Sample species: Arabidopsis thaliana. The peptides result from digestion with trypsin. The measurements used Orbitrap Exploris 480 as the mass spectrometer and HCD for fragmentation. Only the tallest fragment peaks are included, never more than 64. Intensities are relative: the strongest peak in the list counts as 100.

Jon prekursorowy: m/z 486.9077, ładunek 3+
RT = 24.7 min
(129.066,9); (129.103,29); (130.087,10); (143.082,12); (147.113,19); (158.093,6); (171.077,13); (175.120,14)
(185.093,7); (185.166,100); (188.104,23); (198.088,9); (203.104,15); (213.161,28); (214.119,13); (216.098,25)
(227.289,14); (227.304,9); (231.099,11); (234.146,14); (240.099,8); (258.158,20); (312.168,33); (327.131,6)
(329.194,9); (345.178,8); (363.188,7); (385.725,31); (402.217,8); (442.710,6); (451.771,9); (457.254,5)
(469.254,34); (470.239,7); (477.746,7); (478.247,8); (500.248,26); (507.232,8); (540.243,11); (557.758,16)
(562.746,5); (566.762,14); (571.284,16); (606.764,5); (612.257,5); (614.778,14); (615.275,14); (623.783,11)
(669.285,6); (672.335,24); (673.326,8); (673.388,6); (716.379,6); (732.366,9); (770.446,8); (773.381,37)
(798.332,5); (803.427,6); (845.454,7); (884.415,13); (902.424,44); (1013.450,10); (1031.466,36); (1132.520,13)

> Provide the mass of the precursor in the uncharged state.
Taking the proton mass 1.00728 off the m/z and then multiplying by 3 gives 1457.701 Da.

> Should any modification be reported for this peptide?
Modifications to report: none.

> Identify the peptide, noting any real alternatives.
IVNTEETTAHESK
Match confidence: secure, 99%

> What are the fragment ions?
129.103 [y1-H2O+]; 130.087 [y1-NH3+]; 147.113 [y1+]; 185.093 [internal TT-H2O]; 185.166 [a2+]; 188.104 [internal NT-CO]; 198.088 [internal NT-H2O]; 203.104 [internal TT]; 213.161 [b2+]; 214.119 [internal VN]; 216.098 [internal NT]; 231.099 [internal TE]; 234.146 [y2+]; 345.178 [y3-H2O+]; 363.188 [y3+]; 442.710 [y8-H2O++]; 500.248 [y4+]; 507.232 [y9-H2O++]; 557.758 [y10-H2O++]; 566.762 [y10++]; 571.284 [y5+]; 614.778 [y11-H2O++]; 615.275 [y11-NH3++]; 623.783 [y11++]; 672.335 [y6+]; 773.381 [y7+]; 884.415 [y8-H2O+]; 902.424 [y8+]; 1013.450 [y9-H2O+]; 1031.466 [y9+]; 1132.520 [y10+]

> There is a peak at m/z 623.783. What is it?
mz=623.783; ion=y11++; description=the last 11 residues (NTEETTAHESK), charge 2+

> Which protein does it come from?
Similarity to heat shock protein (Q9FND5), residues 283 to 295 (shared; other genes: 5).

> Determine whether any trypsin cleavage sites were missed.
None were missed.